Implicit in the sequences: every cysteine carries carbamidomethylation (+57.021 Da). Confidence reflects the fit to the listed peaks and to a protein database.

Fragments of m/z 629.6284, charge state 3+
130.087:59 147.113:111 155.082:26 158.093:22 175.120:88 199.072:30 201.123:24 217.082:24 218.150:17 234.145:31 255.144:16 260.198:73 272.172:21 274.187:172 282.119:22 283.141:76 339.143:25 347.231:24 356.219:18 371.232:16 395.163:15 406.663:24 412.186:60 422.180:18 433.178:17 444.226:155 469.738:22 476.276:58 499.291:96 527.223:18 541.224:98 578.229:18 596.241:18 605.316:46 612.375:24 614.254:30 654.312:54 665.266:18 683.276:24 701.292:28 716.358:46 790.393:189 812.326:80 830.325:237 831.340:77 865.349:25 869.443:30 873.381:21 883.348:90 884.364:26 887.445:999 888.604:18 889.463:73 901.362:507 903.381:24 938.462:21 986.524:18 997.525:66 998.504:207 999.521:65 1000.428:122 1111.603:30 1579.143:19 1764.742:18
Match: GSHGTSSSEAVPGQEELSK (0.99)
Mods: none | Molecular formula: C76H123N23O33 | Error: -1.1 ppm | Cleavages seen: 14 of 18 | Species: Mus musculus
Matched peaks:
mz,ion
147.113,y1
234.145,y2
347.231,y3
476.276,y4
605.316,y5
790.393,y7
887.445,y8
444.226,y8^2
986.524,y9
282.119,b3
339.143,b4
527.223,b6
614.254,b7
701.292,b8
830.325,b9
901.362,b10
1000.428,b11
130.087,y1-NH3
716.358,y6-NH3
869.443,y8-H2O
422.180,b5-H2O
596.241,b7-H2O
683.276,b8-H2O
812.326,b9-H2O
406.663,b9-H2O^2
883.348,b10-H2O
155.082,int(PG)
199.072,int(SE-H2O)
201.123,int(LS)
217.082,int(SE)
283.141,int(PGQ)
412.186,int(PGQE)
541.224,int(PGQEE)
654.312,int(PGQEEL)

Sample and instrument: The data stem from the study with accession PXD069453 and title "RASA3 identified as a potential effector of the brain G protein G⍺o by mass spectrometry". Sample species: Mus musculus. Experimental condition: material: whole brain lysate immunoprecipitate; treatment: control IgG IP; extract: gel plug in-gel tryptic digest. The protease here was trypsin. The experiment used Q Exactive Plus as its mass spectrometer.